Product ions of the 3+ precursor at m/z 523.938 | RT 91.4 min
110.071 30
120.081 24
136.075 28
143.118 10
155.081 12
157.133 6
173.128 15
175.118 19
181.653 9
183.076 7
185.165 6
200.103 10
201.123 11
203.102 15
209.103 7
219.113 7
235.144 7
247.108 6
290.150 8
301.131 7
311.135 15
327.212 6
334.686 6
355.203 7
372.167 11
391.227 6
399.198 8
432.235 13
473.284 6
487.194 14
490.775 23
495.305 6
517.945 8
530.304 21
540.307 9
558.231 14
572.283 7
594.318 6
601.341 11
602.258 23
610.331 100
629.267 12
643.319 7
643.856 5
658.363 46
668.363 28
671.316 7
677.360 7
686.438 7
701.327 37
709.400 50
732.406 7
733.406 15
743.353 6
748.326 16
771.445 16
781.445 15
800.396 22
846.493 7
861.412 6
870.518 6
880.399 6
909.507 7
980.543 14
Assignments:
110.071  imm H
136.075  imm Y
200.103  y4^2
327.212  b3
355.203  b7^2
372.167  int AYH
399.198  y4
487.194  int DAYH
495.305  b5
610.331  b6
709.400  b7
748.326  y7
861.412  y8
Top candidate: GRIPADVIDAYHAAT (prob. 0.90)
PTMs: none; Matched intensity: 32%; Cleavages seen: 6 of 14; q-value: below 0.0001; Species: Mycobacterium tuberculosis; Neutral mass: 1568.792 Da; Order not fixed by the main ion series: G1-I3, P4-A5, D9-Y11, H12-T15
Likely also present: HSYDVVVIGAGGAGLR/3 at m/z 524.28, with y1 175.118, y5 473.284, y6 530.304, y7 601.341, b5 602.258, y8 658.363, b6 701.327, y9 771.445, b7 800.396, y10 870.518

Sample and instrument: Sample from Mycobacterium tuberculosis H37Rv. Digestion: trypsin. Data acquired on Orbitrap Eclipse.